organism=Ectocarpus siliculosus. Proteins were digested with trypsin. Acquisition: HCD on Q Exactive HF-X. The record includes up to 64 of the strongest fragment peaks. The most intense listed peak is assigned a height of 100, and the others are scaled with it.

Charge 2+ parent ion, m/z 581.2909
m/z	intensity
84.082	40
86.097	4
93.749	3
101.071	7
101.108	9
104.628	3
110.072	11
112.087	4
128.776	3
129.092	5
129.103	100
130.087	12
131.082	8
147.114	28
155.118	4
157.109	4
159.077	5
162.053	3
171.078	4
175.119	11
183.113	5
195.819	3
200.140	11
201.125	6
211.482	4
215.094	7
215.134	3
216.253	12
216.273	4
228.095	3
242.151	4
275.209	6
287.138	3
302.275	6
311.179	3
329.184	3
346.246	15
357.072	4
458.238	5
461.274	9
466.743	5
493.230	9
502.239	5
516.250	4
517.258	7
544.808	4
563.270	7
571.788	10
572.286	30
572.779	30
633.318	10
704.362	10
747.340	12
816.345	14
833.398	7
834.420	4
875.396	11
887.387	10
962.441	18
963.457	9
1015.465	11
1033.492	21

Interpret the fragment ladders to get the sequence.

The precursor at m/z 581.2909, charge 2+, has a neutral mass of 1160.567 Da.

The y-ion series, read from the C-terminus, with a start of 19.018 (water plus a proton):
y1 147.114: +128.096 = K
y2 275.209: +128.095 = K
y3 346.246: +71.037 = A
y4 461.274: +115.028 = D
y6 633.318: +172.044 = a gap consistent with D + G
y7 704.362: +71.044 = A
y8 833.398: +129.036 = E
y9 962.441: +129.043 = E
y10 1033.492: +71.051 = A
Spacing between the final y ion and MH+: 128.08 = K

Take a proton (1.007) as the start and read the b series from the N-terminus:
b2 200.140: +199.133 = a gap consistent with A + K
b3 329.184: +129.044 = E
b(n) 816.345: +487.161 = an open gap
b(n) 887.387: +71.042 = A
b(n) 1015.465: +128.078 = K
Difference between MH+ less water and the last b ion: 128.10 = K

From these steps alone: KAEEA{172.044}DAKK.

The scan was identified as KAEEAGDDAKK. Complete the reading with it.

GD accounts for the 172.044 gap (calc. 172.048).
The whole peptide comes to 1160.567 Da, against 1160.567 measured.

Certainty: 0.99
Peak annotations:
- 129.103: y1-H2O
- 84.082: imm. K-NH3
- 572.779: precursor-NH3++
- 572.286: precursor-H2O++
- 147.114: y1
- 1033.492: y10
- 962.441: y9
- 346.246: y3
- 816.345: b8
- 130.087: y1-NH3
- 200.140: b2
- 1015.465: b10
- 633.318: y6
- 887.387: b9
- 704.362: y7
- 461.274: y4
- 101.108: a1
- 833.398: y8
- 275.209: y2
- 183.113: b2-NH3
- 329.184: b3
- 311.179: b3-H2O